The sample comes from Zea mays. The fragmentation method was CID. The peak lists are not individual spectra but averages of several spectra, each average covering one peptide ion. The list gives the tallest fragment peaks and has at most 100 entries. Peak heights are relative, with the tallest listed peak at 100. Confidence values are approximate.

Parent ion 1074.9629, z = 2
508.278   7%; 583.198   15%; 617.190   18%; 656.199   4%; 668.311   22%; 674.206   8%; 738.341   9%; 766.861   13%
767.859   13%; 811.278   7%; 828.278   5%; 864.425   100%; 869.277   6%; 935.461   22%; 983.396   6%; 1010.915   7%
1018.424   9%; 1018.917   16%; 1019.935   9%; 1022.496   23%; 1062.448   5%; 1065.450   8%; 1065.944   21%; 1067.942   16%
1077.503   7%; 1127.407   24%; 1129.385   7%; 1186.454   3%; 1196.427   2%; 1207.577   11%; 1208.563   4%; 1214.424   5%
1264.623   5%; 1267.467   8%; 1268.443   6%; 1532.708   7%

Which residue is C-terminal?
It is arginine (R).

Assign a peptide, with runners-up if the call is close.
* (ac)-ADGGNC(cam)GPGGGNASAPVC(cam)SFVR (prob. 0.99)

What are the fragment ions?
508.278 is y4, 617.190 is b6, 656.199 is b7-H2O, 668.311 is y5, 674.206 is b7, 738.341 is y15^2+, 766.861 is y16^2+, 811.278 is b9-NH3, 828.278 is b9, 864.425 is y7, 935.461 is y8, 1018.424 is y21^2+, 1018.917 is y21^2+ 13C, 1022.496 is y9, 1065.944 is precursor-H2O^2+, 1127.407 is b13, 1196.427 is b14-H2O, 1207.577 is y11, 1208.563 is y11 13C, 1214.424 is b14, 1264.623 is y12, 1267.467 is b15-H2O, 1268.443 is b15-NH3, 1532.708 is y16

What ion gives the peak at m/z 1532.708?
The annotation at m/z 1532.708 is y16, which stands for the last 16 residues (GPGGGNASAPVCSFVR), charge 1+.

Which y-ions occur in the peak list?
y4, y5, y7, y8, y9, y11, y12, y15, y16 and y21.

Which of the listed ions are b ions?
b6, b7, b9, b13 and b14.